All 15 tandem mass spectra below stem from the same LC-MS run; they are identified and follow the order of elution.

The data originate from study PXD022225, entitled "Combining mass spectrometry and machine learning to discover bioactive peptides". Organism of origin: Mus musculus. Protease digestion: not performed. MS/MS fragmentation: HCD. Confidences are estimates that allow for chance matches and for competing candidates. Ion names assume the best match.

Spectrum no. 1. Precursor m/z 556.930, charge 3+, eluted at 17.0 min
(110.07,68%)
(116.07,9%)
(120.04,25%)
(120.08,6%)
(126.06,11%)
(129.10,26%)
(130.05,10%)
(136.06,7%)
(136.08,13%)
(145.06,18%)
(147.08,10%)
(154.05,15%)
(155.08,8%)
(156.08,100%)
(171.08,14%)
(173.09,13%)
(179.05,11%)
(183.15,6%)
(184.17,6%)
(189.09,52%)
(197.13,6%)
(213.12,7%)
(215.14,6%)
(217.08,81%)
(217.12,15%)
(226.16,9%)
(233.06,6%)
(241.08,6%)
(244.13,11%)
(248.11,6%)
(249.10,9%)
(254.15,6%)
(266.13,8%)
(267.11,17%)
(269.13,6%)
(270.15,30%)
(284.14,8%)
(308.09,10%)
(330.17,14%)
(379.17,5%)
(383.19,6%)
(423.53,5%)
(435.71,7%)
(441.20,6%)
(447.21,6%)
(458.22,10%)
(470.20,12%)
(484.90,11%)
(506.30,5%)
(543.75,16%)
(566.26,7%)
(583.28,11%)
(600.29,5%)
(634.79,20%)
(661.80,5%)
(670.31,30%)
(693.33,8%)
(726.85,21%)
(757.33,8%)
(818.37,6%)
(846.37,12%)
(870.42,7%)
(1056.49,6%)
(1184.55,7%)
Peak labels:
y1: 156.08
y2: 284.14
y4: 470.20
y5: 583.28
y9 2+: 566.26
y10 2+: 634.79
y11 2+: 670.31
y11 3+: 447.21
y12 2+: 726.85
y12 3+: 484.90
b2: 217.08
b3: 330.17
b9 2+: 543.75
b10 2+: 600.29
b12 2+: 693.33
y2-H2O: 266.13
y2-NH3: 267.11
y11-NH3 2+: 661.80
b4-H2O: 383.19
a2: 189.09
immonium H: 110.07
immonium Y: 136.08
Match: SEIAHRYNDLGEQH
Match confidence: 99%
Calculated mass: 1667.7652 Da | Measured neutral mass: 1667.768 Da

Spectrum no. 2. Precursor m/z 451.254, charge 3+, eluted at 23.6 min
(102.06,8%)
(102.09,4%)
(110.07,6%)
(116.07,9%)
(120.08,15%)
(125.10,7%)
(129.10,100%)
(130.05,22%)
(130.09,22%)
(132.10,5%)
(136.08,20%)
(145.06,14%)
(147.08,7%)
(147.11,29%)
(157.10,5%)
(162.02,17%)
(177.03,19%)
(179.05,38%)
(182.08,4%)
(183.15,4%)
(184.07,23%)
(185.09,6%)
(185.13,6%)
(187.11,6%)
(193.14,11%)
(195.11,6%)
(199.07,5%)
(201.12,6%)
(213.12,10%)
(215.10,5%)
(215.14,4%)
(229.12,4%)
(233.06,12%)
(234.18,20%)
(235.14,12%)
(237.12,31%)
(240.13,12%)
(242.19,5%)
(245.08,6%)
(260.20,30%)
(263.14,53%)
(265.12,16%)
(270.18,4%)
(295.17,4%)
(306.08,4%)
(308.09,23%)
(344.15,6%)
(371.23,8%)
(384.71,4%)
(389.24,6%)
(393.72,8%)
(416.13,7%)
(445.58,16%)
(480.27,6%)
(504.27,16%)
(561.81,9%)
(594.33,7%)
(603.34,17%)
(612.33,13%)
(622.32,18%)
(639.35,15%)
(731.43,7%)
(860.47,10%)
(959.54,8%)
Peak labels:
y1: 147.11
y2: 260.20
y3: 389.24
y4: 504.27
y5: 603.34
y6: 731.43
y7: 860.47
y8: 959.54
y8 2+: 480.27
y9 2+: 561.81
y10 2+: 612.33
y1-H2O: 129.10
y1-NH3: 130.09
y2-H2O: 242.19
y3-H2O: 371.23
b2-NH3: 213.12
b10-H2O 2+: 594.33
precursor-NH3 3+: 445.58
internal-VDE: 344.15
immonium E: 102.06
immonium Y: 136.08
Match: KTYVEKVDELK
Match confidence: 99%
Calculated mass: 1350.7395 Da | Measured neutral mass: 1350.740 Da

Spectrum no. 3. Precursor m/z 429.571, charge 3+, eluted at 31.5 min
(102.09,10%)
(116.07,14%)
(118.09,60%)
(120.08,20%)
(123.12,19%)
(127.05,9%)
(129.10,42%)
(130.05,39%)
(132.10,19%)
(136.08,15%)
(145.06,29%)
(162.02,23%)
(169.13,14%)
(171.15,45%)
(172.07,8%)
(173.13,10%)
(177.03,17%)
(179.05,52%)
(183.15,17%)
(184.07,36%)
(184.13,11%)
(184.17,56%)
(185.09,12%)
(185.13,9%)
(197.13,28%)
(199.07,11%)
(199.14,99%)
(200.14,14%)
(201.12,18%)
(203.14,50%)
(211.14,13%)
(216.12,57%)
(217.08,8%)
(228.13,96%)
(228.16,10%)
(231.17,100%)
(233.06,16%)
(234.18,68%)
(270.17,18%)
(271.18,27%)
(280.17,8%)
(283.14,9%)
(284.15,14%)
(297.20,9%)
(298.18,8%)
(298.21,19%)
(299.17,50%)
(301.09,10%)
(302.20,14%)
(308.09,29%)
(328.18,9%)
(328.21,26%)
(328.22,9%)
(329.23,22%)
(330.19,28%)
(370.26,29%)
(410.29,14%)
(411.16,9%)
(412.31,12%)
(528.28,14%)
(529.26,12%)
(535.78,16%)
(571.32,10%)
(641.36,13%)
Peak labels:
y1: 118.09
b2: 172.07
b5: 528.28
b6: 641.36
b10 2+: 535.78
y2-H2O: 199.14
Match: GNDKLIKEGDVV
Match confidence: 90%
Calculated mass: 1285.6878 Da | Measured neutral mass: 1285.691 Da

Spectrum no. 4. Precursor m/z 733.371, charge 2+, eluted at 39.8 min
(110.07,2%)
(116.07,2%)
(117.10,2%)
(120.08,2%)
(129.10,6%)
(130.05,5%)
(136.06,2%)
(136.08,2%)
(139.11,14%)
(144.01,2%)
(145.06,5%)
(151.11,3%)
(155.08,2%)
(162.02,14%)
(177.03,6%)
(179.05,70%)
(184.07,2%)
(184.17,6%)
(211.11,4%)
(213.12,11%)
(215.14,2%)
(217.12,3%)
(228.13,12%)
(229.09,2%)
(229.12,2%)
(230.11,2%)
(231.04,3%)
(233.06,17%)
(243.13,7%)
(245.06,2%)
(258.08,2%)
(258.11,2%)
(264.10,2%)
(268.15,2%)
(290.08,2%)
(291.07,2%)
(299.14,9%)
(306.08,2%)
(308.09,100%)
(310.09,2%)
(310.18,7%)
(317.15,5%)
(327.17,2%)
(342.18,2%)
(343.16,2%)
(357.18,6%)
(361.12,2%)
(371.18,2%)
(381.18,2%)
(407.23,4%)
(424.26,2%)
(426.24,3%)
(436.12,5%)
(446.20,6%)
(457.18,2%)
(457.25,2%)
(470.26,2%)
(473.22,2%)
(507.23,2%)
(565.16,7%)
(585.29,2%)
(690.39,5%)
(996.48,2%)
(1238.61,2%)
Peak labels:
y1: 116.07
y2: 213.12
y3: 310.18
y4: 407.23
y10: 996.48
y12: 1238.61
b2: 228.13
b3: 357.18
b4: 470.26
b5: 585.29
b2-NH3: 211.11
Match: VQELDVKCSGPPPP
Match confidence: 90%
Calculated mass: 1464.7283 Da | Measured neutral mass: 1464.727 Da

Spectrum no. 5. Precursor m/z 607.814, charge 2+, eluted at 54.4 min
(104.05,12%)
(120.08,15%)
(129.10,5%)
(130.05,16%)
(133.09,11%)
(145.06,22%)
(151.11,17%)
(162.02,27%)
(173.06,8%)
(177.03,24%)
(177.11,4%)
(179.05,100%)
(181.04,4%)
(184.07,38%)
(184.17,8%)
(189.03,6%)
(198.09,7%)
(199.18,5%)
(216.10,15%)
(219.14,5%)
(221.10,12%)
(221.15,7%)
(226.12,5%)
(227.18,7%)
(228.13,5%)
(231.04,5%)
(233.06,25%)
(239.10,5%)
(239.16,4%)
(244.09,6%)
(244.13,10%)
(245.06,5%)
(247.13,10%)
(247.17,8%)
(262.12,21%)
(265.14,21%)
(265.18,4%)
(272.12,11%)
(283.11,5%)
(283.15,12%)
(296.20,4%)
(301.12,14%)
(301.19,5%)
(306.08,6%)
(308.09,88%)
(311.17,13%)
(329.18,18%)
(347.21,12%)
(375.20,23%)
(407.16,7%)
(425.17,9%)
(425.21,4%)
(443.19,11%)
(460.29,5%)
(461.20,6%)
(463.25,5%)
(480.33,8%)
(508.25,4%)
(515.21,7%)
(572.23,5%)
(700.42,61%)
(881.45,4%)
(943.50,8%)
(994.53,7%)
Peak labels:
y2: 221.10
y6: 700.42
y8: 943.50
b2: 173.06
b3: 272.12
b5: 515.21
b8: 881.45
b9: 994.53
y8-H2O 2+: 463.25
a2: 145.06
a3: 244.13
immonium M: 104.05
Match: DGVQDPRILMA
Match confidence: 99%
Calculated mass: 1213.6125 Da | Measured neutral mass: 1213.613 Da

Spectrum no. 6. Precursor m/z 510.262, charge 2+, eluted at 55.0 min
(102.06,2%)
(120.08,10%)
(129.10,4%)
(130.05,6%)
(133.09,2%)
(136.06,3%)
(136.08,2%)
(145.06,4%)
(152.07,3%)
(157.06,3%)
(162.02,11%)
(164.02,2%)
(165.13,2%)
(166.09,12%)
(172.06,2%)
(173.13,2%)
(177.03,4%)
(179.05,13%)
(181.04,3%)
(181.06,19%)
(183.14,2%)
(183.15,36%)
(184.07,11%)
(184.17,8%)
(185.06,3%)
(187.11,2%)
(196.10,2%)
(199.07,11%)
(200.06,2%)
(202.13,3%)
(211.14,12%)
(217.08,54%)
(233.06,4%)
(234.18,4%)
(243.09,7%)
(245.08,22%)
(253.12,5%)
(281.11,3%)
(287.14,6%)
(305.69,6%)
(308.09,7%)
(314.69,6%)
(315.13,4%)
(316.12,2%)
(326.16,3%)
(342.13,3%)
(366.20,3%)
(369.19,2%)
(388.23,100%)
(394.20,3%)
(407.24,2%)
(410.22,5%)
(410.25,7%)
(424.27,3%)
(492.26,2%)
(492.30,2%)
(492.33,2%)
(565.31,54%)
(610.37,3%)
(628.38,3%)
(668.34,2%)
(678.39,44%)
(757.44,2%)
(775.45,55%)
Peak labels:
y1: 166.09
y2: 253.12
y5: 565.31
y6: 678.39
y7: 775.45
y7 2+: 388.23
b2: 245.08
b3: 342.13
b6: 668.34
y7-H2O: 757.44
b6-NH3 2+: 326.16
a2: 217.08
internal-PL-CO: 183.15
internal-VS: 187.11
internal-PL: 211.14
internal-PLGR: 424.27
internal-PLGRVS: 610.37
immonium E: 102.06
immonium F: 120.08
Match: DEPLGRVSF
Match confidence: 99%
Calculated mass: 1018.5084 Da | Measured neutral mass: 1018.509 Da

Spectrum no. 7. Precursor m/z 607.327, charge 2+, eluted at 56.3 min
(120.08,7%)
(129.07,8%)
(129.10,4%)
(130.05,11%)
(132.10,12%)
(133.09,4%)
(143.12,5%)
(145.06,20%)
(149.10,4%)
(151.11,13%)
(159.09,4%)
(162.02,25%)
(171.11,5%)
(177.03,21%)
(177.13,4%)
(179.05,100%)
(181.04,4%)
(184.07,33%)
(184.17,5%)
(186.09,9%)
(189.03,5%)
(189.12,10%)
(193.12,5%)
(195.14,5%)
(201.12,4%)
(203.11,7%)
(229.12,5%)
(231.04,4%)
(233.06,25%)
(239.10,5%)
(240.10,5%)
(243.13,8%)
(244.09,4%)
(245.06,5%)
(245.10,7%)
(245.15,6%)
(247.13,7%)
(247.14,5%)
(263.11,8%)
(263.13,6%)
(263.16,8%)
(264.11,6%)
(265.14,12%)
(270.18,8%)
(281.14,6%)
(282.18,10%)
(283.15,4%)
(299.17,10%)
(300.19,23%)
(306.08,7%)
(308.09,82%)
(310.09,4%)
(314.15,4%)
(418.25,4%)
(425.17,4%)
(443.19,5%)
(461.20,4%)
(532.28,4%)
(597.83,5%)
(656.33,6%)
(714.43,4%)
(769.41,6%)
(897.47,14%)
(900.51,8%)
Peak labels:
y1: 132.10
y2: 189.12
y6: 714.43
y7: 900.51
b2: 129.07
b3: 186.09
b4: 314.15
b6: 656.33
b7: 769.41
b8: 897.47
y2-H2O: 171.11
y3-H2O: 299.17
immonium W: 159.09
Match: AGGQWRLQQGL
Match confidence: 90%
Calculated mass: 1212.6364 Da | Measured neutral mass: 1212.639 Da

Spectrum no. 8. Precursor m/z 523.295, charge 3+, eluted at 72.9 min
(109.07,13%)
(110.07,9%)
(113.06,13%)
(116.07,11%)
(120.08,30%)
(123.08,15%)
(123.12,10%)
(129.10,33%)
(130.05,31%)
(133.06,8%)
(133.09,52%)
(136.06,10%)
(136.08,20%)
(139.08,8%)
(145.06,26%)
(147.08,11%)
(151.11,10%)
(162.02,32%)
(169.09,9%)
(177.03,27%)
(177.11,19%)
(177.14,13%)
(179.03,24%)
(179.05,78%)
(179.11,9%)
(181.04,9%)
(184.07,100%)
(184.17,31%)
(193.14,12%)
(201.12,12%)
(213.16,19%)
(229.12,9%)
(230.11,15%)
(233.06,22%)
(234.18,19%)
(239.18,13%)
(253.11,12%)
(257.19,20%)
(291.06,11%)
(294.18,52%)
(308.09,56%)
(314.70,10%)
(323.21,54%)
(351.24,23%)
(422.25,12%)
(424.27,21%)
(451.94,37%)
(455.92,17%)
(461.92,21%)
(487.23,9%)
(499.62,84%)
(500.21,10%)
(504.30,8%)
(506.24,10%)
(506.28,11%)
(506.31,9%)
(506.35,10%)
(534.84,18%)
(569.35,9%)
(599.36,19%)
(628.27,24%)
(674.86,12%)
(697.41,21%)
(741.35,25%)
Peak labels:
y9 2+: 534.84
y10 2+: 599.36
y11 3+: 451.94
b4: 500.21
b5: 628.27
b6: 741.35
y5-NH3: 569.35
y6-NH3: 697.41
b11-NH3 2+: 674.86
Match: [Acetyl]-GDREQLLQRARLA
Match confidence: 90%
Calculated mass: 1566.8590 Da | Measured neutral mass: 1566.863 Da

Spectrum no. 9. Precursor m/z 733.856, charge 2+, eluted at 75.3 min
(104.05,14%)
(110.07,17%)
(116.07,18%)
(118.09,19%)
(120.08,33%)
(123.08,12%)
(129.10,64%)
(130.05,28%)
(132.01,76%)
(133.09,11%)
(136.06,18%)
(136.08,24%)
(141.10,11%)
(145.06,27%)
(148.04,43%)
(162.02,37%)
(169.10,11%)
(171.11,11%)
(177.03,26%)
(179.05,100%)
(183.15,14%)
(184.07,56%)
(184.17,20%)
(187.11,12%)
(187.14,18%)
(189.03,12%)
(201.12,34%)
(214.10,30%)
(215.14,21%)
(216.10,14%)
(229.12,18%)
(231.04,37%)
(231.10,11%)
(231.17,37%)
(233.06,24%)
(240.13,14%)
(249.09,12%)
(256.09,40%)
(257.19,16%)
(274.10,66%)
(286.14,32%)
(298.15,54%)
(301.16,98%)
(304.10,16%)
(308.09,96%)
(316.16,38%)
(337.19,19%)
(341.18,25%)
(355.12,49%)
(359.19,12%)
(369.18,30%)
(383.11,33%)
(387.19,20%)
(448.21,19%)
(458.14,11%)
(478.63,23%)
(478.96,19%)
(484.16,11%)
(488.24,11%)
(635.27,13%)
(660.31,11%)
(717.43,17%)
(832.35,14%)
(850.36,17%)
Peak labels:
y1: 118.09
y2: 231.17
b3: 274.10
b4: 387.19
b5: 488.24
b8: 850.36
b3-H2O: 256.09
b4-H2O: 369.18
b8-H2O: 832.35
a2: 145.06
a4: 359.19
immonium M: 104.05
Match: GDTITNTM[Oxidation]TLGDIV
Match confidence: 90%
Calculated mass: 1465.6970 Da | Measured neutral mass: 1465.697 Da

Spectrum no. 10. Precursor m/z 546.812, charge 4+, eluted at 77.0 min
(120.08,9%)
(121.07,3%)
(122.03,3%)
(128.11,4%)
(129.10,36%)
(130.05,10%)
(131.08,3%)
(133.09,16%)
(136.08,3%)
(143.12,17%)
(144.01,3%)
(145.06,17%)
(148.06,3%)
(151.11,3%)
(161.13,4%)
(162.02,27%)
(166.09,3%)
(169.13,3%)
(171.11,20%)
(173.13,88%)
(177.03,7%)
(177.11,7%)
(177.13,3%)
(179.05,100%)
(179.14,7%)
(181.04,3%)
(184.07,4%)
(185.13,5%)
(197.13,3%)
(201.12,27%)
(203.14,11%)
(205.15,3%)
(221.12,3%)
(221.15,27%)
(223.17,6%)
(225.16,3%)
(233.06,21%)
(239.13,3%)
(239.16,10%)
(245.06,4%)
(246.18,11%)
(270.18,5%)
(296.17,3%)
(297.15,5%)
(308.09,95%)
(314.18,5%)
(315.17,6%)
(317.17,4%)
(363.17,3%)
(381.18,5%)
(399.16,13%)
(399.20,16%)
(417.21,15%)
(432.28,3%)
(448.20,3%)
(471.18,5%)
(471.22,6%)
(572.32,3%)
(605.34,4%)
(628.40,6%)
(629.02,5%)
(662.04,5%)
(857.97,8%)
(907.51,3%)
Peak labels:
y2: 246.18
y3 2+: 173.13
y4: 432.28
y6: 628.40
y11 2+: 572.32
y18 2+: 857.97
y19 2+: 907.51
y19 3+: 605.34
y20 3+: 629.02
y21 3+: 662.04
b2: 201.12
internal-VVA: 270.18
Match: TVVAVGSGGKGKSGEIEPVSVKV
Match confidence: 90%
Calculated mass: 2183.2161 Da | Measured neutral mass: 2183.219 Da

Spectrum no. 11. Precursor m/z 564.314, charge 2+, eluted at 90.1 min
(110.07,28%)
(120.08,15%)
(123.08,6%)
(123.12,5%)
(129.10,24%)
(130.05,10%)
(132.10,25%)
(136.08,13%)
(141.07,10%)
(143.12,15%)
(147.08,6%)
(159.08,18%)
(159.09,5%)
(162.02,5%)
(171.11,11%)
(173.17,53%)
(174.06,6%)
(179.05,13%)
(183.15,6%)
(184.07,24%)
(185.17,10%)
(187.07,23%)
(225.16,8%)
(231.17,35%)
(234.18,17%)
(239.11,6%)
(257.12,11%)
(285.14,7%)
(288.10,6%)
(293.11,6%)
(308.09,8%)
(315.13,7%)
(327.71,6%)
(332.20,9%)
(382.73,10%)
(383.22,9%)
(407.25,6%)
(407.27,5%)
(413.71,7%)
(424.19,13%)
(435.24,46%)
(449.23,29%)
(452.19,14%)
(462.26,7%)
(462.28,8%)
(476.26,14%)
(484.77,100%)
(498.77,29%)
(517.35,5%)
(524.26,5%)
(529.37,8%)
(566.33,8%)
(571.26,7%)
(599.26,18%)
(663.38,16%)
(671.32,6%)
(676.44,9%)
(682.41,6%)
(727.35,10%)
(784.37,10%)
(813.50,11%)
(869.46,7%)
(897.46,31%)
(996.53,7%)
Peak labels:
y1: 132.10
y2: 231.17
y5: 529.37
y6: 676.44
y7: 813.50
y7 2+: 407.25
b2: 187.07
b3: 315.13
b4: 452.19
b5: 599.26
b6: 727.35
b7: 784.37
b8: 897.46
b8 2+: 449.23
b9: 996.53
b9 2+: 498.77
a2: 159.08
a4: 424.19
a5: 571.26
a8: 869.46
immonium H: 110.07
immonium F: 120.08
Match: GEQHFKGLVL
Match confidence: 99%
Calculated mass: 1126.6135 Da | Measured neutral mass: 1126.613 Da

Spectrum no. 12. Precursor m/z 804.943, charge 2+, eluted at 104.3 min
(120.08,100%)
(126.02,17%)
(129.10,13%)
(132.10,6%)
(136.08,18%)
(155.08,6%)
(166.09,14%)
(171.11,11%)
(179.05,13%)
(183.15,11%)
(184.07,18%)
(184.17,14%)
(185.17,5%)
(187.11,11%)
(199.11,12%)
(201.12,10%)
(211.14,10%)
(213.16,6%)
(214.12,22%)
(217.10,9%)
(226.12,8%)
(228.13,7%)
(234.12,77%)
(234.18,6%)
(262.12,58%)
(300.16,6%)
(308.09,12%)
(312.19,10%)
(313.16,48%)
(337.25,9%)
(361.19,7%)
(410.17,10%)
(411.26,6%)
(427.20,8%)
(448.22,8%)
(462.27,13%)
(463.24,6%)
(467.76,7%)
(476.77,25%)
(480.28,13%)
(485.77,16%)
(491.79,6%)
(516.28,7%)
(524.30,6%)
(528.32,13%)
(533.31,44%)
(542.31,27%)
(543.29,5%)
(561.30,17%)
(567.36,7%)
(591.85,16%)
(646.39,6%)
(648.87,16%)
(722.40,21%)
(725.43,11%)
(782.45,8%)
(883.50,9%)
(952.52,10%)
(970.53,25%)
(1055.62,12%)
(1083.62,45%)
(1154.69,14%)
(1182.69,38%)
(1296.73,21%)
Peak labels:
y1: 166.09
y2: 313.16
y3: 427.20
b2: 199.11
b3: 312.19
b4: 411.26
b5: 567.36
b7: 725.43
b8: 782.45
b9: 883.50
b10: 970.53
b10 2+: 485.77
b11: 1083.62
b11 2+: 542.31
b12: 1182.69
b12 2+: 591.85
b13: 1296.73
b13 2+: 648.87
b14 2+: 722.40
y3-NH3: 410.17
b10-H2O: 952.52
b10-H2O 2+: 476.77
b11-H2O 2+: 533.31
a2: 171.11
a11: 1055.62
a12: 1154.69
internal-PL-CO: 183.15
internal-LV-CO: 185.17
internal-SL: 201.12
internal-PL: 211.14
internal-LV: 213.16
internal-VN: 214.12
internal-NF-CO: 234.12
internal-NF: 262.12
internal-VNF: 361.19
immonium F: 120.08
Match: TPLVRSAGTSLVNFF
Match confidence: 99%
Calculated mass: 1607.8671 Da | Measured neutral mass: 1607.871 Da

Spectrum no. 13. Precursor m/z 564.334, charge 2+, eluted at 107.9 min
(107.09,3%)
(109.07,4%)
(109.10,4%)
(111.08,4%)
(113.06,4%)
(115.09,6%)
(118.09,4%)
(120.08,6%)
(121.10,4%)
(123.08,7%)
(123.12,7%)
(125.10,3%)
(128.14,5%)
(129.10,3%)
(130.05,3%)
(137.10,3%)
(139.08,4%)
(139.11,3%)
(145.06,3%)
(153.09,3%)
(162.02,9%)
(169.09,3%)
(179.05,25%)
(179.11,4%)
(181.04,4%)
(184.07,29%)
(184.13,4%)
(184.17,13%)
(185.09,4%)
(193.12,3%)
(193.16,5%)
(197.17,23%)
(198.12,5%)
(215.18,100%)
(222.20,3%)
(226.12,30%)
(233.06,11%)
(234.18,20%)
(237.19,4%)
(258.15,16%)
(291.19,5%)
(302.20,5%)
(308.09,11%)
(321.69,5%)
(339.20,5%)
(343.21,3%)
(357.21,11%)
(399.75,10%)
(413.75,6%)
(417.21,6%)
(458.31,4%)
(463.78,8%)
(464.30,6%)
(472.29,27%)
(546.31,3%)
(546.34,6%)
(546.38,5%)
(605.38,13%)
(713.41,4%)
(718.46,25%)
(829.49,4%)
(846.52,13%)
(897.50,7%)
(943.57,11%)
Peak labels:
y1: 118.09
y4: 458.31
y5: 605.38
y6: 718.46
y7: 846.52
y8: 943.57
y8 2+: 472.29
b2: 185.09
b8: 897.50
y7-NH3: 829.49
y8-NH3 2+: 463.78
internal-PQL: 339.20
internal-PQLFRA: 713.41
immonium F: 120.08
Match: [Acetyl]-AAPQLFRALV
Match confidence: 99%
Calculated mass: 1126.6499 Da | Measured neutral mass: 1126.653 Da

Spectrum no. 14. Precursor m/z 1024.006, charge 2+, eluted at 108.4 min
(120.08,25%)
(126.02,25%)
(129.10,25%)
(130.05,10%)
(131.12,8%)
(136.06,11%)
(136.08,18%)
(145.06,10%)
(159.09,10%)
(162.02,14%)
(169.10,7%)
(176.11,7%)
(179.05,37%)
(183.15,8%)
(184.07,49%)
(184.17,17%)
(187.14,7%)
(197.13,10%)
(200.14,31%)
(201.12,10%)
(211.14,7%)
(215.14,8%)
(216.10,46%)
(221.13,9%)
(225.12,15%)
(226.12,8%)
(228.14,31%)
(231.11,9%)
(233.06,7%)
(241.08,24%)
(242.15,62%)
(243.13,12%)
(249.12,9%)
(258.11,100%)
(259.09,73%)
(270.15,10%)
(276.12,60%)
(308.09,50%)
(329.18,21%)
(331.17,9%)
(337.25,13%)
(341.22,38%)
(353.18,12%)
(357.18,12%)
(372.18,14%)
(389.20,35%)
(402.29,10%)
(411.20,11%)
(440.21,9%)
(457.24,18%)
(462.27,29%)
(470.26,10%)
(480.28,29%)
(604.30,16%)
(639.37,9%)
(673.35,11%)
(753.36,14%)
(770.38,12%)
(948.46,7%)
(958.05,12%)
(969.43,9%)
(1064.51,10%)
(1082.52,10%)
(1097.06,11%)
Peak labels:
y2: 276.12
y3: 389.20
y5: 604.30
y9: 948.46
b2: 228.14
b3: 341.22
b4: 470.26
b6: 770.38
y1-H2O: 130.05
y2-H2O: 258.11
y2-NH3: 259.09
y3-NH3: 372.18
b6-NH3: 753.36
b8-NH3: 969.43
b9-NH3: 1082.52
a2: 200.14
internal-SQL: 329.18
internal-LEN: 357.18
internal-SQLQ: 457.24
immonium W: 159.09
Match: NLLENWDTLGSTVSQLQE
Match confidence: 90%
Calculated mass: 2045.9906 Da | Measured neutral mass: 2045.997 Da

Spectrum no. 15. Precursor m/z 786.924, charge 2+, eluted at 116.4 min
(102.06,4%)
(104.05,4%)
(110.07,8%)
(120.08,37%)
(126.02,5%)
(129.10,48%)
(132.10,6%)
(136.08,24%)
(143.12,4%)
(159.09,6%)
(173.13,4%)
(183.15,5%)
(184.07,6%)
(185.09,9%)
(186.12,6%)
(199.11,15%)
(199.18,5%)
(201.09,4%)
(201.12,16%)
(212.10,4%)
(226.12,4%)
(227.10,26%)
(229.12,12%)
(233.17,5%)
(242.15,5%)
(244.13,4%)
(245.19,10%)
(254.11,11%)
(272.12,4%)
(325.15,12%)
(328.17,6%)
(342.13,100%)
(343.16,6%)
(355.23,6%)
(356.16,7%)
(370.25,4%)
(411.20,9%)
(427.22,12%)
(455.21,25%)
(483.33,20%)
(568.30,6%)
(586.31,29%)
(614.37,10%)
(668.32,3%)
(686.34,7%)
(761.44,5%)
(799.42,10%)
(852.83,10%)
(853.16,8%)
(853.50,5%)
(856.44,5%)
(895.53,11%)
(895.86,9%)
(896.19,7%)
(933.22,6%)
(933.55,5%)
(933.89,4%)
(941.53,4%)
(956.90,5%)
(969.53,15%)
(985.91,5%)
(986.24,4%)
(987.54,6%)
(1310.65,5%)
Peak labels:
y1: 132.10
y2: 245.19
y5: 586.31
b2: 227.10
b9: 987.54
y5-H2O: 568.30
b3-H2O: 356.16
b6-H2O: 686.34
b7-H2O: 799.42
b8-H2O: 856.44
b9-H2O: 969.53
b12-H2O: 1310.65
a1: 102.06
a2: 199.11
internal-AIG: 242.15
internal-PED: 342.13
internal-AIGL: 355.23
internal-KAIG: 370.25
internal-LPED: 455.21
immonium M: 104.05
immonium F: 120.08
Match: EPFMKAIGLPEDLI
Match confidence: 90%
Calculated mass: 1571.8269 Da | Measured neutral mass: 1571.833 Da